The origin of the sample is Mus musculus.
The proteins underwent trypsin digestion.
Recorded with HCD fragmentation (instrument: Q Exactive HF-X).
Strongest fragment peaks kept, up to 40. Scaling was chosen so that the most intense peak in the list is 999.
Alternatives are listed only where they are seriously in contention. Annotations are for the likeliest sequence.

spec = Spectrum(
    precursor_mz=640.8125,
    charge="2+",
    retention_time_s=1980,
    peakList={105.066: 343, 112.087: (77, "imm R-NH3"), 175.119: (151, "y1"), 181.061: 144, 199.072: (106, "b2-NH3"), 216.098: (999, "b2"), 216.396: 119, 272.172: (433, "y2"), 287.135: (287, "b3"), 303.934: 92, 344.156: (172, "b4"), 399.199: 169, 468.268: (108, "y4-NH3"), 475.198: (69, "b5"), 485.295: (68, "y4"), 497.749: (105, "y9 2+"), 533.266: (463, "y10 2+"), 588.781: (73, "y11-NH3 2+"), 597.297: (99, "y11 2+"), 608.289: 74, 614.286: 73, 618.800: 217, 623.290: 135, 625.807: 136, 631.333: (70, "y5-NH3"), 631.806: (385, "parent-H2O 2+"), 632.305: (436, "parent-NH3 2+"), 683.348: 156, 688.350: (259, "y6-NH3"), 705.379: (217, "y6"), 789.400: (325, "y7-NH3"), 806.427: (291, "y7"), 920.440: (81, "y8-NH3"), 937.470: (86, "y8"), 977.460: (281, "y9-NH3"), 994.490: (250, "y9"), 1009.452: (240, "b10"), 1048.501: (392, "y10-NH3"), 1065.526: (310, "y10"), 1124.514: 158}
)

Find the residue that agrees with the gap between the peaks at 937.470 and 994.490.
It works out to 57.020, which fits glycine (G) (residue mass 57.021).

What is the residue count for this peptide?
Residues: 12.

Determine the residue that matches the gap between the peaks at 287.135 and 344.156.
The step is 57.021; glycine (G) has residue mass 57.021 and matches it.

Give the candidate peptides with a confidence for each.
SQAGMTGYGRPR - 0.99